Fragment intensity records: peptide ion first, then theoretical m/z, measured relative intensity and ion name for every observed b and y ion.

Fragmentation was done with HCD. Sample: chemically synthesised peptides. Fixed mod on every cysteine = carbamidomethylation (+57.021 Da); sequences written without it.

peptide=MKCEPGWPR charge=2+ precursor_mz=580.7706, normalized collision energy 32
175.119	70	y1
260.143	130	b2
272.172	110	y2
306.666	20	y5 2+
420.173	130	b3
451.203	10	y7 2+
458.251	10	y3
515.250	220	y8 2+
549.216	40	b4
612.325	769	y5
741.368	210	y6
889.370	20	b7
901.398	999	y7
1029.493	70	y8

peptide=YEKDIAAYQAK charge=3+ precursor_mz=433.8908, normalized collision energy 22
147.113	30	y1
218.150	90	y2
255.140	120	y4 2+
268.621	30	b4 2+
290.658	220	y5 2+
293.113	100	b2
325.163	50	b5 2+
326.177	140	y6 2+
346.208	160	y3
360.682	200	b6 2+
396.200	70	b7 2+
421.208	20	b3
504.280	160	y9 2+
509.272	629	y4
536.235	140	b4
568.801	140	y10 2+
580.309	999	y5
649.319	220	b5
651.346	210	y6
720.356	140	b6
791.393	50	b7
879.457	20	y8

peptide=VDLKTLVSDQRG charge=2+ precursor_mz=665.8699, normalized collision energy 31
215.103	90	b2
232.140	10	y2
328.187	70	b3
360.199	549	y3
456.282	50	b4
475.226	70	y4
502.280	270	y9 2+
557.329	130	b5
558.822	390	y10 2+
562.258	330	y5
616.336	120	y11 2+
628.354	30	b11 2+
661.326	380	y6
670.413	80	b6
769.482	80	b7
774.410	390	y7
875.458	999	y8
971.541	90	b9
1003.553	120	y9
1116.637	20	y10

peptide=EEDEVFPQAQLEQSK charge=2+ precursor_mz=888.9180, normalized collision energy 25
234.145	30	y2
259.092	30	b2
362.203	30	y3
374.119	40	b3
491.246	30	y4
503.162	110	b4
514.772	40	y9 2+
588.306	70	y10 2+
602.230	220	b5
604.330	40	y5
732.389	40	y6
749.299	170	b6
803.426	60	y7
931.484	20	y8
1028.537	999	y9
1045.447	20	b9
1173.506	10	b10
1175.605	450	y10
1274.674	60	y11